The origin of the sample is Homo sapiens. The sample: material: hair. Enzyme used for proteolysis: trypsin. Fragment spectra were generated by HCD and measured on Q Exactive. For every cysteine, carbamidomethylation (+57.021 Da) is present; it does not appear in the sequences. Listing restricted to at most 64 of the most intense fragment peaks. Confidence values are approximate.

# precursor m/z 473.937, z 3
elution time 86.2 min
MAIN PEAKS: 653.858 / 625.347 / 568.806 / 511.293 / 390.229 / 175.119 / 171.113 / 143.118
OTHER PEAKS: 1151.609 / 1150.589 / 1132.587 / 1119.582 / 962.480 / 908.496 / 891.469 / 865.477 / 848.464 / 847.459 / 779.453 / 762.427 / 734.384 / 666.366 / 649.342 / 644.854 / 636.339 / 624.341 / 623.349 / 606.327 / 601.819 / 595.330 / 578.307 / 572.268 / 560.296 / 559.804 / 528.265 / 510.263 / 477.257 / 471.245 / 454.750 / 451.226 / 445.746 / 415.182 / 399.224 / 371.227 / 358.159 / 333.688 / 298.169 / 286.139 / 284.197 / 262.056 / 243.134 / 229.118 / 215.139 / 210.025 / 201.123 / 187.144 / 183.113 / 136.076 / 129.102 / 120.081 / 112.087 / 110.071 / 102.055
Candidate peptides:
1. LGLDIEIATYRR (almost certain)
Formula: C63H106N18O19
Theoretical neutral mass: 1418.7882 Da
Backbone bonds with an ion: 9 of 11
Stretches of unproven order: T9-R11
Fragment assignments: imm(E) at 102.055, imm(R-NH3) at 112.087, imm(Y) at 136.076, a2+ at 143.118, b2+ at 171.113, y1+ at 175.119, LD-CO internal at 201.123, IE-CO internal at 215.139, LD internal at 229.118, IE internal at 243.134, b3+ at 284.197, GLD internal at 286.139, y4++ at 298.169, y5++ at 333.688, DIE internal at 358.159, a4+ at 371.227, y6++ at 390.229, b4+ at 399.224, y7-H2O++ at 445.746, y7++ at 454.750, LDIE internal at 471.245, y3-NH3+ at 477.257, y8++ at 511.293, y9-H2O++ at 559.804, y9-NH3++ at 560.296, y9++ at 568.806, y4-NH3+ at 578.307, y4+ at 595.330, b11++ at 623.349, y10++ at 625.347, y11-H2O++ at 644.854, y5-NH3+ at 649.342, y11++ at 653.858, y5+ at 666.366, y6-NH3+ at 762.427, y6+ at 779.453, y7-NH3+ at 891.469, y7+ at 908.496, y9-NH3+ at 1119.582